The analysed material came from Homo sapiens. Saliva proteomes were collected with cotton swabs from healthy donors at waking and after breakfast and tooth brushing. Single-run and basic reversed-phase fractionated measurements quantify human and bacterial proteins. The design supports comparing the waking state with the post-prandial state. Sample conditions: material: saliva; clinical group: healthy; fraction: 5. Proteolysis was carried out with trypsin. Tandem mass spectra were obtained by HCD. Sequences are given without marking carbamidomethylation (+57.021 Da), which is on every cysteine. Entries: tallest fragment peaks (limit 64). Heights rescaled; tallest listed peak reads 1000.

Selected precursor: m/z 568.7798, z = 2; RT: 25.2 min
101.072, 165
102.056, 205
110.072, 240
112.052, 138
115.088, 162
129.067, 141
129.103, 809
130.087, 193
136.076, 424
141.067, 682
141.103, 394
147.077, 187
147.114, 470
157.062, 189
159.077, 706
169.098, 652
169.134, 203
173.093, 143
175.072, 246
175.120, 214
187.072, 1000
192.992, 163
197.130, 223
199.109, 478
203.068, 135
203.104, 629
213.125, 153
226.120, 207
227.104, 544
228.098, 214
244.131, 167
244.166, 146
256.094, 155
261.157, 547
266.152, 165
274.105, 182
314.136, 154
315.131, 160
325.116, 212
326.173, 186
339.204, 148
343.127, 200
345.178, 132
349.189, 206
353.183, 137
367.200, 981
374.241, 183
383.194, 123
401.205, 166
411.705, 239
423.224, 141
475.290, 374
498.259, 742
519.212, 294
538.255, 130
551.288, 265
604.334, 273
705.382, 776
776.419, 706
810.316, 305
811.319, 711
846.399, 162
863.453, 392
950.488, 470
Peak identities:
mz,ion
147.114,y1 +K
261.157,y2 +N
374.241,y3 +I
475.290,y4 +T
604.334,y5 +E
705.382,y6 +T
776.419,y7 +A
863.453,y8 +S
950.488,y9 +S
187.072,b2 +AN(+0.98)
274.105,b3 +S
129.103,y1-H2O
130.087,y1-NH3
244.131,y2-NH3
423.224,y8-H2O 2+
256.094,b3-H2O
343.127,b4-H2O
159.077,a2
102.056,immonium E
Best hit: AN(+0.98)SSATETINK
Confidence: 0.99
Runners-up: none close
Formula: C45H77N13O21
Calculated monoisotopic mass: 1135.5357 Da
Precursor mass error: +8.2 ppm
Bond coverage: 9 of 10
Neutral mass: 1135.545 Da